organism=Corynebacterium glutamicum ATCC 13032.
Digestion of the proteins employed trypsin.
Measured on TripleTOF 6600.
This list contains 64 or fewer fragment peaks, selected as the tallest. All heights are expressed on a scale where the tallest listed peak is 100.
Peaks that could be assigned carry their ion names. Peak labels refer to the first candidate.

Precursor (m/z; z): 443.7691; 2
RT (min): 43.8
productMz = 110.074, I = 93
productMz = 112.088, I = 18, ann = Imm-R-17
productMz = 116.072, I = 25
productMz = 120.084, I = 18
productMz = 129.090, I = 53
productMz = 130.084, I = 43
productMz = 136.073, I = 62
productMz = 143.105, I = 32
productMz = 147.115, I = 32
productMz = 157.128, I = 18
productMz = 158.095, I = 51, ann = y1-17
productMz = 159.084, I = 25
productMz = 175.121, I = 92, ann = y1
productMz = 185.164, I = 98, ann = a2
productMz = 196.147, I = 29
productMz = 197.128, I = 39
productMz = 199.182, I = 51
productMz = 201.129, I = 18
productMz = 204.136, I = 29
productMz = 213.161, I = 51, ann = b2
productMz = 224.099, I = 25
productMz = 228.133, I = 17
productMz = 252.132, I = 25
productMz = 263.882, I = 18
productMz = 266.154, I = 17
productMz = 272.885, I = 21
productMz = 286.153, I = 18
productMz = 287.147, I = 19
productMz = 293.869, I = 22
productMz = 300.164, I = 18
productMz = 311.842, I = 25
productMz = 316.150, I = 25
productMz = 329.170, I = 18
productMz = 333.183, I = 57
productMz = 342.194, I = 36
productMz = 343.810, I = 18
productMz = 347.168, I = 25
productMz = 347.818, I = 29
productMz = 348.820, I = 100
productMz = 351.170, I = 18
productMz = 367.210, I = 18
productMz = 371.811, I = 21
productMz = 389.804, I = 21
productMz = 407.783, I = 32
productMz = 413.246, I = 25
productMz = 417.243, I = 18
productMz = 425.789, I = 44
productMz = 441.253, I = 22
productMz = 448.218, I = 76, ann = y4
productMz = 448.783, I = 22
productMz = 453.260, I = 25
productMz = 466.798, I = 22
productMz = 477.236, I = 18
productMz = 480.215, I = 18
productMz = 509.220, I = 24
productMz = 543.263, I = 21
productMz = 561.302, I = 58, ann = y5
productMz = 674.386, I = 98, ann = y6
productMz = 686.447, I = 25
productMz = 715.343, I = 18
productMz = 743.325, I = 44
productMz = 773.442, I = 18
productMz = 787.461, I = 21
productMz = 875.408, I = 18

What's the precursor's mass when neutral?
Result 885.524 Da; calc: (m/z − 1.00728) × 2.

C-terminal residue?
Arginine, i.e. R.

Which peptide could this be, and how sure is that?
VLLIDASR
Certainty: 99%

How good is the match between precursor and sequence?
The m/z should be 443.7715 in theory, so the error is -5.3 ppm.

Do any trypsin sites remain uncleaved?
None.

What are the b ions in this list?
b2.

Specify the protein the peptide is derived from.
Protein translocase subunit SecA 2 (secA2, Q8NQJ4), residues 311 to 318.